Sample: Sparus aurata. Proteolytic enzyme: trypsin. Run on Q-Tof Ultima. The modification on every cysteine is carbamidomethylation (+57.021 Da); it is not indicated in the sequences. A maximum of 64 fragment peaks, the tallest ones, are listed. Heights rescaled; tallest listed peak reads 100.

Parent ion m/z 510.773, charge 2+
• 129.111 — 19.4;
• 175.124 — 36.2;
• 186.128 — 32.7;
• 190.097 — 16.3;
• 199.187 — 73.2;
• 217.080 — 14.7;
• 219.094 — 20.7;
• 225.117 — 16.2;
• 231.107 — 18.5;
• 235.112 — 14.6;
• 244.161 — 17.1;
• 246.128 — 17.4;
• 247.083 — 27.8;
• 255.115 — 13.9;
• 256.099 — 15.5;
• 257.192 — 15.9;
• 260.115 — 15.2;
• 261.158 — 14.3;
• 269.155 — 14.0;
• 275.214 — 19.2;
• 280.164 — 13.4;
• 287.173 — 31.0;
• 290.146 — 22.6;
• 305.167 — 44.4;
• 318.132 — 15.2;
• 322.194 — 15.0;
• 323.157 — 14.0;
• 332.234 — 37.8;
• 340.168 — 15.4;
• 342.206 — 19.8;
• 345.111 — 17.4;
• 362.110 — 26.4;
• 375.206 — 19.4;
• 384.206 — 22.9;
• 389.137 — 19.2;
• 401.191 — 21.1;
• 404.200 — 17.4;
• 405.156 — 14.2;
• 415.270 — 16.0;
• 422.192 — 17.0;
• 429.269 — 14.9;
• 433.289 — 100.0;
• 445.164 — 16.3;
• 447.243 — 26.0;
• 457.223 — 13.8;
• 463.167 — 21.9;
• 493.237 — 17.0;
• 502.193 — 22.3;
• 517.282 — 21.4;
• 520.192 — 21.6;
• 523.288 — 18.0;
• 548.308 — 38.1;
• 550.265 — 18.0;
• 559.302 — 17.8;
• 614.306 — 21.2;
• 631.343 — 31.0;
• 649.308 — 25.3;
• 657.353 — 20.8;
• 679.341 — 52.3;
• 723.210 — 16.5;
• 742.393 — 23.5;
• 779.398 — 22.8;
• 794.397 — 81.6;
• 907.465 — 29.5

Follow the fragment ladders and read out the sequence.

The neutral mass of the precursor (m/z 510.773, 2+) is 1019.531 Da.

y series from the C-terminal end, starting value H2O + H+ (19.018):
y2 275.214: +256.196 = a gap consistent with K + K
y3 332.234: +57.020 = G
y4 433.289: +101.055 = T
y5 548.308: +115.019 = D
y6 679.341: +131.033 = M
y8 907.465: +228.124 = tentatively D + L/I, or E + V, order unknown
Last y ion to whole peptide (MH+): 113.07 = L/I

Combined: L<228.124>MDTG<256.196>. These steps give only the mass of each gap. Each L may be isoleucine.

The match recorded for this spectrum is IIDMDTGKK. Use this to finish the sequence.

ID weighs 228.111, for the gap of 228.124.
KK weighs 256.190, for the gap of 256.196.
The peptide's calculated mass is 1019.532 Da.

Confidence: 99%
Peak identities: [(433.289, "y4"), (794.397, "y7"), (199.187, "a2"), (679.341, "y6"), (548.308, "y5"), (332.234, "y3"), (287.173, "internal TGK"), (907.465, "y8"), (362.110, "internal DMD"), (342.206, "b3"), (275.214, "y2"), (415.270, "y4-H2O"), (340.168, "y6^2")]